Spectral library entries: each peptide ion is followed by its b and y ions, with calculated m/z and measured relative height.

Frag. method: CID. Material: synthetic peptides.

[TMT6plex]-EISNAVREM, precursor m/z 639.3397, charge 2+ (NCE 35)
279.101,4 (y2)
359.213,40 (b1)
360.179,2 (y6++)
435.202,10 (y3)
472.297,25 (b2)
500.293,100 (b7++)
534.270,17 (y4)
559.329,12 (b3)
564.814,79 (b8++)
605.308,13 (y5)
673.372,19 (b4)
719.350,8 (y6)
744.409,54 (b5)
806.383,37 (y7)
843.477,46 (b6)
919.467,50 (y8)
999.578,6 (b7)

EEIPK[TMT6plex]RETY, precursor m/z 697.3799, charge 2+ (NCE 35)
259.092,4 (b2)
491.798,4 (b6++)
511.795,19 (y6++)
556.319,11 (b7++)
568.273,100 (y4)
606.843,14 (b8++)
632.859,34 (y8++)
826.487,2 (b5)
1022.583,9 (y6)

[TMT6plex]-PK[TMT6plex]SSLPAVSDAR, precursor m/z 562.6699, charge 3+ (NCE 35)
175.119,1 (y1)
246.156,23 (y2)
429.776,5 (b4++)
486.318,9 (b5++)
534.845,3 (b6++)
547.283,1 (y5)
570.363,7 (b7++)
619.897,8 (b8++)
663.413,2 (b9++)
715.373,6 (y7)
720.927,100 (b10++)
756.445,1 (b11++)
971.629,3 (b5)

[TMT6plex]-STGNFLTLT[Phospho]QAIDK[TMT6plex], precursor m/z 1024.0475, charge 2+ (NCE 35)
317.202,4 (b1)
376.276,100 (y1)
418.250,5 (b2)
475.271,5 (b3)
491.303,26 (y2)
589.314,19 (b4)
599.818,1 (y8++)
604.387,21 (y3)
656.360,1 (y9++)
675.424,29 (y4)
729.894,6 (y10++)
736.383,35 (b5)
786.915,35 (y11++)
803.482,57 (y5)
815.426,4 (y12++)
849.467,57 (b6)
865.950,7 (y13++)
950.514,39 (b7)
984.496,82 (y6)
1063.599,32 (b8)
1097.581,6 (y7)
1198.628,19 (y8)
1244.613,1 (b9)
1311.712,10 (y9)
1372.671,3 (b10)
1443.708,8 (b11)
1458.781,21 (y10)
1556.792,15 (b12)
1572.824,4 (y11)
1629.845,4 (y12)
1671.819,33 (b13)
1730.893,2 (y13)

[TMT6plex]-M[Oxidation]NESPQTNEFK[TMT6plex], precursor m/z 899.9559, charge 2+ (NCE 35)
376.276,18 (y1)
377.206,6 (b1)
491.249,3 (b2)
523.344,42 (y2)
546.798,1 (y7++)
620.291,23 (b3)
652.387,12 (y3)
707.323,27 (b4)
766.430,18 (y4)
804.376,1 (b5)
932.435,6 (b6)
995.536,3 (y6)
1033.482,5 (b7)
1092.589,100 (y7)
1147.525,6 (b8)
1179.621,77 (y8)
1276.568,17 (b9)
1308.663,11 (y9)
1422.706,22 (y10)
1423.636,16 (b10)

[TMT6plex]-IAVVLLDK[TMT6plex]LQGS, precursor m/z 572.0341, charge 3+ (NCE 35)
291.130,9 (y3)
404.214,10 (y4)
414.291,4 (b2)
438.753,2 (y6++)
495.295,3 (y7++)
513.360,4 (b3)
551.837,6 (y8++)
612.428,10 (b4)
655.944,100 (b8++)
712.486,46 (b9++)
725.512,14 (b5)
761.472,1 (y5)
776.516,13 (b10++)
805.026,1 (b11++)
838.596,2 (b6)
876.499,4 (y6)

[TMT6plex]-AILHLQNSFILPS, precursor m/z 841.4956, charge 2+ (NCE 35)
316.187,1 (y3)
453.292,1 (b6++)
510.314,3 (b7++)
553.830,4 (b8++)
627.364,16 (b9++)
664.434,2 (b4)
683.906,100 (b10++)
691.396,1 (y12++)
740.448,84 (b11++)
777.414,4 (y7)
788.974,4 (b12++)
905.473,2 (y8)
1019.620,1 (b7)
1106.652,1 (b8)
1253.720,2 (b9)
1366.804,5 (b10)
1479.889,5 (b11)

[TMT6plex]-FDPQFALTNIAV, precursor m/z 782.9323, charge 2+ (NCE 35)
492.266,12 (b2)
517.298,25 (y5)
589.318,12 (b3)
630.382,25 (y6)
701.419,25 (y7)
717.377,25 (b4)
864.445,25 (b5)
935.482,75 (b6)
1048.567,100 (b7)
1149.614,25 (b8)
1263.657,12 (b9)

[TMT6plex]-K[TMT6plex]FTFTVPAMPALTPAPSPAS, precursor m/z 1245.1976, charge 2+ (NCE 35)
458.225,16 (y5)
529.262,2 (y6)
587.428,2 (b1)
626.314,45 (y7)
727.362,22 (y8)
734.497,2 (b2)
789.960,2 (b10++)
825.478,17 (b11++)
835.544,2 (b3)
840.446,4 (y9)
882.020,20 (b12++)
911.483,1 (y10)
932.544,39 (b13++)
981.070,2 (b14++)
982.613,5 (b4)
1008.536,36 (y11)
1016.589,31 (b15++)
1083.660,15 (b5)
1108.631,12 (b17++)
1139.577,11 (y12)
1182.729,100 (b6)
1192.676,6 (b19++)
1307.666,29 (y14)
1350.819,15 (b8)
1406.735,2 (y15)
1481.859,79 (b9)
1649.949,11 (b11)
1763.033,27 (b12)
1864.081,65 (b13)

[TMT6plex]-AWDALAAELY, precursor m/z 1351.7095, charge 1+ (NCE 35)
487.287,3 (b2)
602.314,42 (b3)
673.351,31 (b4)
786.435,40 (b5)
857.472,53 (b6)
928.509,46 (b7)
1057.552,100 (b8)
1170.636,66 (b9)